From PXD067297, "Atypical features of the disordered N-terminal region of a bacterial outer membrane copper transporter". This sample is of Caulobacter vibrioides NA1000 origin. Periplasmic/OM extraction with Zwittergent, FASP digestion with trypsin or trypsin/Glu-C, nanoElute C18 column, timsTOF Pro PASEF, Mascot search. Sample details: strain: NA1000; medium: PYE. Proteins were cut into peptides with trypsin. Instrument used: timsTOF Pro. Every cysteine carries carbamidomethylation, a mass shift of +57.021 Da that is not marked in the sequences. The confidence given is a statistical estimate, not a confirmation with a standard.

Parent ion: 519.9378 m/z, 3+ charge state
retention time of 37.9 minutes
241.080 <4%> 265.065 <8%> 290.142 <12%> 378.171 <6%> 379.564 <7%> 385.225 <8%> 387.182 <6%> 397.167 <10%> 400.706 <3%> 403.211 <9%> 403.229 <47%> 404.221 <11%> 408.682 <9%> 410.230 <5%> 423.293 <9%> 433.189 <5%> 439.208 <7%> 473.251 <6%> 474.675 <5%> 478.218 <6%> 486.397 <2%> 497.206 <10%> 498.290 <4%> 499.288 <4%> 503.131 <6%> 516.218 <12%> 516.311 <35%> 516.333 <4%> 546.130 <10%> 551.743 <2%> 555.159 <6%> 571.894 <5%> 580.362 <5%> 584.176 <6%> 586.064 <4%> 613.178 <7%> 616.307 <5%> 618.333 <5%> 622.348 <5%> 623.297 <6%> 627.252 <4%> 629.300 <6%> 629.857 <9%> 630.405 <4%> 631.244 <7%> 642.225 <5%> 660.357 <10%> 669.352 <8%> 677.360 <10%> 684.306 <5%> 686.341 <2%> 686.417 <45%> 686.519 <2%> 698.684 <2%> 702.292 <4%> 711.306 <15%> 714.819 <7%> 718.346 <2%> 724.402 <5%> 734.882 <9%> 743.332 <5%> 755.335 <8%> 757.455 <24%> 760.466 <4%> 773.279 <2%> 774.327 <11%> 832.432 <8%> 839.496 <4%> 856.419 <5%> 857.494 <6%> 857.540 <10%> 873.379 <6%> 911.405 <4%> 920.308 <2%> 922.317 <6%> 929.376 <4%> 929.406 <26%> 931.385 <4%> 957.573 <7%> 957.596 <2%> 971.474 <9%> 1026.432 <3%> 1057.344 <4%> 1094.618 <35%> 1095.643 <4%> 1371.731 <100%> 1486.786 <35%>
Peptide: ADGGYHTVAGLILDR (confidence 0.99)
Molecular formula: C68H108N20O22 | Monoisotopic mass: 1556.7947 Da | Error: -2.0 ppm | Explained intensity: 44% | Protein match: Magnesium and cobalt efflux protein corC-like protein (CCNA_00369, A0A0H3C5Q3) | Position in protein: 378-392 | Observed mass: 1556.792 Da
Assignments: 290.142 y2 +DR | 403.229 y3 +L | 516.311 y4 +I | 686.417 y6 +GL | 757.455 y7 +A | 957.573 y9 +TV | 1094.618 y10 +H | 1371.731 y13 +GGY | 929.406 b10 | 499.288 y4-NH3 | 839.496 y8-NH3 | 677.360 y13-H2O++ | 734.882 y14-H2O++ | 911.405 b10-H2O